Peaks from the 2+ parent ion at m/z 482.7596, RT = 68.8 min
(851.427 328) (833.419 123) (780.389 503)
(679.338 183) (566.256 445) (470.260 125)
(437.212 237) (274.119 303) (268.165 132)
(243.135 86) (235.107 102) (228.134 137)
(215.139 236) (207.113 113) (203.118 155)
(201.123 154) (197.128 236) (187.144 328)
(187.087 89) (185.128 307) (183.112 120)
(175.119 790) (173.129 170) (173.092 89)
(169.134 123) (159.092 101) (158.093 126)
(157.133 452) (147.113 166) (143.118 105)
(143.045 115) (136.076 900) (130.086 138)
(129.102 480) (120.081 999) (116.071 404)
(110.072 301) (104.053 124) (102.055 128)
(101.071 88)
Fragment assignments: y(1) +R = 175.12; y(3) +FD = 437.21; y(4) +E = 566.26; y(5) +L = 679.34; y(6) +T = 780.39; y(7) +A = 851.43; b(2) +IA = 185.13; y(1)-NH3 = 158.09; y(7)-H2O = 833.42; b(3)-H2O = 268.17; a(2) = 157.13; internal AT = 173.09; internal TL-CO = 187.14; internal TL-H2O = 197.13; internal TL = 215.14; internal LE = 243.14; imm. E = 102.06; imm. F = 120.08
Candidate peptides:
  IATLEFDR | 0.99
PTMs: none
Formula: C43H69N11O14
Theoretical neutral mass: 963.5025 Da
Explained intensity: 56%
Cleavages seen: 6 of 7
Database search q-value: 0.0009
Observed mass: 963.505 Da

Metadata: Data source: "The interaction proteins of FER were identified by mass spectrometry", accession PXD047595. This one is from Arabidopsis thaliana. Peptides were produced with trypsin as the protease. Recorded with HCD fragmentation (instrument: Q Exactive Plus).